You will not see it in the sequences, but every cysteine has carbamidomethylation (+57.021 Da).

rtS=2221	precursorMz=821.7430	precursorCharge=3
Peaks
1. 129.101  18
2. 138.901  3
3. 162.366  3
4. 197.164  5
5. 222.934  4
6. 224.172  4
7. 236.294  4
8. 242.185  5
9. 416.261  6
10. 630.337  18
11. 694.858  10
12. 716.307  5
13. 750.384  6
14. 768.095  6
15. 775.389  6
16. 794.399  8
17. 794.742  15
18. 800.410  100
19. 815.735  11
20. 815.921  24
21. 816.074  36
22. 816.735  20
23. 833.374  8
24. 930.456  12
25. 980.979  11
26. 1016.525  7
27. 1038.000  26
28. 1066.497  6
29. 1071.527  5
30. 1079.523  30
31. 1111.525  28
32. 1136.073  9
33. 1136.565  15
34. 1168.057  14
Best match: KLM[Oxidation]NTNDLEESRQLTEEIQR
Reliability: 99%
Theoretical neutral mass: 2462.2071 Da
Mass error: +0.0 ppm
Cleavages seen: 11 of 19
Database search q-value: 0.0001
Protein: Legumain (LGMN, Q99538)
Protein positions: 318-337
Taxon: Homo sapiens
Residues whose order the peaks leave open: N6-D7, L8-E9, S11-R12, Q13-L14, T15-E17, I18-R20
Peak labels: b2-H2O (224.172), b2 (242.185), y3 (416.261), y10 2+ (630.337), y11 2+ (694.858), y6 (775.389), precursor-CH4SO 3+ (800.410), precursor-H2O 3+ (815.735), y13 2+ (815.921), b7 (833.374), y15 2+ (930.456), y16 2+ (980.979), y8 (1016.525), y17 2+ (1038.000), y18-CH4SO 2+ (1079.523), y18 2+ (1111.525), y19 2+ (1168.057)

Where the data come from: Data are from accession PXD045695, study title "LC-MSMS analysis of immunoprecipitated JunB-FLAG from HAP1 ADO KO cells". Source organism: Homo sapiens. Flag-Trap immunoprecipitation of JUNB-FLAG, on-bead reduction (DTT), alkylation (chloroacetamide), overnight Arg-C digestion, C18 desalting; nanoLC (Ultimate 3000, EASY-spray) coupled to Orbitrap Eclipse, label-free DDA. Sample conditions: strain: HAP1; material: cells; genotype: ADO knockout, transfected with JUNB-FLAG plasmid; health: chronic myelogenous leukemia derived cell line; treatment: non-targeting control siRNA; dose: 25 nM siRNA; medium: IMDM; extract: JUNB-FLAG immunoprecipitation (Flag-Trap), Arg-C digest. Recorded with HCD fragmentation (instrument: Orbitrap Eclipse).